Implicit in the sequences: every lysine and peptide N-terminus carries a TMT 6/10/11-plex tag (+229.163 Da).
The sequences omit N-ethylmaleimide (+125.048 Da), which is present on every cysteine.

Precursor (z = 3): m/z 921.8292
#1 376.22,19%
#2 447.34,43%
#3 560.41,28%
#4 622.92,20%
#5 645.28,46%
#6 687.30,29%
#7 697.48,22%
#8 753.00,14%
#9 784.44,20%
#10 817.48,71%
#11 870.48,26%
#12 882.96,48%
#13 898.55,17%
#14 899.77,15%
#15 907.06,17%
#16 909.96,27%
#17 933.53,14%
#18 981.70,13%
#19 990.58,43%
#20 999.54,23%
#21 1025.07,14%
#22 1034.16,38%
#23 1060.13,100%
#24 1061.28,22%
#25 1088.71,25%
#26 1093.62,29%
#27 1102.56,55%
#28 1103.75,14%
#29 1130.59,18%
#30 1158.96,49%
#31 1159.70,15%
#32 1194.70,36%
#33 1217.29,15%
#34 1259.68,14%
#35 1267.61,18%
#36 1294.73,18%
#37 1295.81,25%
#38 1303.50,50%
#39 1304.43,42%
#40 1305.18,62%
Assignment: TAQDKIEEMEMTNSHLAK (prob. 99%)
Theoretical neutral mass: 2762.4551 Da | Precursor error: +3.8 ppm | Intensity explained: 66% | Backbone bonds with an ion: 12 of 17 | Source protein: Leucine-rich repeat flightless-interacting protein 2 (Lrrfip2, Q91WK0) | Location: 382-399 | Species: Mus musculus | Order not shown by the fragments: A2-D4, K5-E7, E8-M9
Peak identities: y1 +K 376.22, y2 +A 447.34, y3 +L 560.41, y4 +H 697.48, y5 +S 784.44, y6 +N 898.55, y7 +T 999.54, y8 +M 1130.59, y9 +E 1259.68, y14 2+ 1060.13, y17 2+ +AQD 1217.29, b4 645.28, b7 2+ +KIE 622.92, b9 2+ +EM 753.00, b10 2+ +E 817.48, b11 2+ +M 882.96, b12 2+ +T 933.53, b13 2+ +N 990.58, b14 2+ +S 1034.16, b15 2+ +H 1102.56, b16 2+ +L 1158.96, b17 2+ +A 1194.70, b14-H2O 2+ 1025.07, b15-H2O 2+ 1093.62

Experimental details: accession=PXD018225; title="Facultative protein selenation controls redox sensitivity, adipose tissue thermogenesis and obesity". The material is from Mus musculus. Proteolysis was carried out with trypsin. Recorded with CID fragmentation (instrument: LTQ Orbitrap Velos). The fragment scans are low resolution (about ±0.5 m/z).